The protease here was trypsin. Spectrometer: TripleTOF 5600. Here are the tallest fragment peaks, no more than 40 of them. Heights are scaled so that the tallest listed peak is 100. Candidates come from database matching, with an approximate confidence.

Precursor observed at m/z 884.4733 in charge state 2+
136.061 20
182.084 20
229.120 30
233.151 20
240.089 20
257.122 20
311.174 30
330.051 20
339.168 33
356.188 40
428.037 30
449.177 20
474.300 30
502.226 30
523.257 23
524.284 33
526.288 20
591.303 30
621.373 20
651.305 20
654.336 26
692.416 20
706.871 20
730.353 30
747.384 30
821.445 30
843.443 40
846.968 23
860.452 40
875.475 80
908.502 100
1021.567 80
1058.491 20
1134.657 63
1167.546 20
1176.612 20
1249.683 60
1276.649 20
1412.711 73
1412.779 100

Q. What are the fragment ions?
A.
- y4, 474.300
- y7, 821.445
- y9, 1021.567
- y10, 1134.657
- y11, 1249.683
- y12, 1412.711
- y12++, 706.871
- b3, 257.122
- b4, 356.188
- b8, 860.452
- y13-H2O++, 747.384
- b4-NH3, 339.168
- b5-NH3, 502.226
- b7-NH3, 730.353
- internal DL, 229.120

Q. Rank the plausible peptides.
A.
1) QAGVYDLLSEAFVEVK - 0.99